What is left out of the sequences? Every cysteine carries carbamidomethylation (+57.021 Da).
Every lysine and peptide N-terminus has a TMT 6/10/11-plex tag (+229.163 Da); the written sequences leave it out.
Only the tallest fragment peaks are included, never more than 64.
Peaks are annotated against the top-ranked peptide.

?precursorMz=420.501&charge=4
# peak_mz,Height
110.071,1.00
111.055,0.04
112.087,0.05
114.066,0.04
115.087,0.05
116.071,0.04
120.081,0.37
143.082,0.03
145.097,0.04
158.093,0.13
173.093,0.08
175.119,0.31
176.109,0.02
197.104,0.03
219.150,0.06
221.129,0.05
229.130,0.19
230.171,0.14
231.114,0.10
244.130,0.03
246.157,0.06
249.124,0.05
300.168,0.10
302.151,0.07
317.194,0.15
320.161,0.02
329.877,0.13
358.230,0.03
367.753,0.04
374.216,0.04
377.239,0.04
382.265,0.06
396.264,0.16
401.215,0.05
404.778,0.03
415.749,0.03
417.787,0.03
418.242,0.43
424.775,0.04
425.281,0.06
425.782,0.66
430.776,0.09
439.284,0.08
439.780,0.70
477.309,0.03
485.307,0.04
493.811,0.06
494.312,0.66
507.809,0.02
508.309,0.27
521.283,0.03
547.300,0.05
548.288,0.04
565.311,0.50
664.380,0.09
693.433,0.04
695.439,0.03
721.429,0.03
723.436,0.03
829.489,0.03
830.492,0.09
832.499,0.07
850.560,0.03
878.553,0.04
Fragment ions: 175.119 = y1 +R, 246.157 = y2 +A, 317.194 = y3 +A, 418.242 = y4 +T, 565.311 = y5 +F, 664.380 = y6 +V, 377.239 = b1 +F, 367.753 = b2++ +K, 396.264 = b3++ +G, 878.553 = b4 +S, 439.780 = b4++, 508.309 = b5++ +H, 158.093 = y1-NH3, 229.130 = y2-NH3, 300.168 = y3-NH3, 547.300 = y5-H2O, 548.288 = y5-NH3, 430.776 = b4-H2O++, 850.560 = a4, 115.087 = internal AA-CO, 143.082 = internal AA, 145.097 = internal TA-CO, 173.093 = internal TA, 221.129 = internal FT-CO, 231.114 = internal FT-H2O, 244.130 = internal TAA, 249.124 = internal FT, 302.151 = internal FTA-H2O, 320.161 = internal FTA, 110.071 = imm(H), 112.087 = imm(R-NH3), 120.081 = imm(F), 230.171 = tag ion
Top candidate: FKGSHVFTAAR, very high
Mods: only the fixed ones | Molecular formula: C72[13C]8H125N19[15N]2O18 | Source protein: Lupus La protein homolog (Ssb, P32067) | Protein's organism: Mus musculus | Residues the ladder does not order: none

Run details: The sample derives from Mus musculus. Conditions of this sample: strain: C3H/10T1/2; material: cell lysate; extract: 4xS1m aptamer RNA pulldown, RNase A eluate. For digestion, trypsin was used. These are HCD spectra acquired on LTQ Orbitrap Elite.